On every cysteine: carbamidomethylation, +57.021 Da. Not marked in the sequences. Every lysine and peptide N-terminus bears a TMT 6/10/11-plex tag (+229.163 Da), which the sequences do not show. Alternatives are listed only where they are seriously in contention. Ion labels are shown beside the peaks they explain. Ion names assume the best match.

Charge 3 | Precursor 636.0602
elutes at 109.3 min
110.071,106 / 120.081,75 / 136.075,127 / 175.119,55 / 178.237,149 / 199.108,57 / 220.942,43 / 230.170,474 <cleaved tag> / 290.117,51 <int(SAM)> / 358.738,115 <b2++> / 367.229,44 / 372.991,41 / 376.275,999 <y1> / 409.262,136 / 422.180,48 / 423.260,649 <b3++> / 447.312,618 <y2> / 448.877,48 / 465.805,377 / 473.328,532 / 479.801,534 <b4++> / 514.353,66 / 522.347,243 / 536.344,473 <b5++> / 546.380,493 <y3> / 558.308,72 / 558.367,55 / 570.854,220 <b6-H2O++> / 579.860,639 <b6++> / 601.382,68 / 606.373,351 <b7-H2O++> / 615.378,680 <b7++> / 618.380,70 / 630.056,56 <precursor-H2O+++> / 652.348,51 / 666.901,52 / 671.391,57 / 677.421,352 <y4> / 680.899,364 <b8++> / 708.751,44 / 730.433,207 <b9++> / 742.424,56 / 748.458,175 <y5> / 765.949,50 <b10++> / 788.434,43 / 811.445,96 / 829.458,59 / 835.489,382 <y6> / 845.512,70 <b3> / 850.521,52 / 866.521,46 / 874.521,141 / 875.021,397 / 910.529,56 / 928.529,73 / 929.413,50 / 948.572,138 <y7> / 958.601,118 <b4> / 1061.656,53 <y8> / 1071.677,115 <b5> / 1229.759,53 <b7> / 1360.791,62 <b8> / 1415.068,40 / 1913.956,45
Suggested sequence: KEELLSAMVAK
Certainty: 99%
PTMs: only the fixed ones
Theoretical neutral mass: 1905.1578 Da
Mass error: +0.5 ppm
Explained intensity: 69%
Bonds covered: 9 of 10
Source protein: Coronin (LOC101093982, A0ABI7WHQ9)
Organism: Felis catus
Neutral mass: 1905.159 Da
Order not fixed by the main ion series: K1-E2

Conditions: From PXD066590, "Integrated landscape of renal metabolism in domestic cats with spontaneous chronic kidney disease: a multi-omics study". Sample origin: Felis catus. Sample conditions: material: kidney medulla. The proteins underwent trypsin digestion. The data come from Orbitrap Fusion Lumos.